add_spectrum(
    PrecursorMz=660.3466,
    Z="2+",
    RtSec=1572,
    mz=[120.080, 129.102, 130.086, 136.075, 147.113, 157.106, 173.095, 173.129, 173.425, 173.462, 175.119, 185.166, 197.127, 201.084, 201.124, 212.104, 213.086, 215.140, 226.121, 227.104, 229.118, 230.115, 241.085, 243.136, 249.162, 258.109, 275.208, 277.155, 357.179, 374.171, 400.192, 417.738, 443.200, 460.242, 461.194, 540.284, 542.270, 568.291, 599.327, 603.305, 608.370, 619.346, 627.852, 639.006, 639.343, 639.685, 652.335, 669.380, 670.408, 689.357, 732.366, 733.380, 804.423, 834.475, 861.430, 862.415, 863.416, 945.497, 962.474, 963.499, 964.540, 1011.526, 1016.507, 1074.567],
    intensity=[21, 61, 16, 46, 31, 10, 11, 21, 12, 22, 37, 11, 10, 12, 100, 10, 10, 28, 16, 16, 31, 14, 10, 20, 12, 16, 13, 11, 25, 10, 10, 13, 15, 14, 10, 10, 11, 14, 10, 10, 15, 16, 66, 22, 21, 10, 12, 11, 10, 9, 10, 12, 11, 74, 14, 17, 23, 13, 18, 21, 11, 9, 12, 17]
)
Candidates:
  DLQEPEFSVKK: 99%
Modifications: none
Theoretical neutral mass: 1318.6769 Da
Explained intensity: 37%
Bonds covered: 6 of 10
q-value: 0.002
Organism: Mus musculus
What each peak is: y1 at 147.113, y2 at 275.208, y5 at 608.370, y7 at 834.475, y7(2+) at 417.738, y8 at 963.499, b2 at 229.118, b3 at 357.179, y1-H2O at 129.102, y1-NH3 at 130.086, y8-H2O at 945.497, y9-NH3 at 1074.567, a2 at 201.124, internal PEF at 374.171, immonium F at 120.080

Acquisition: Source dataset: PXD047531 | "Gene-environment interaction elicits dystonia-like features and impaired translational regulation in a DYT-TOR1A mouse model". Sample organism: Mus musculus. The study tests whether a peripheral nerve crush injury triggers dystonia-like movement in mice carrying the DYT-TOR1A knock-in mutation, compared with wild-type mice. Cortex, striatum and cerebellum from injured and naive animals were profiled by proteomics as part of a multi-omic analysis. Proteins were digested with trypsin. Recorded with HCD fragmentation (instrument: Orbitrap Fusion).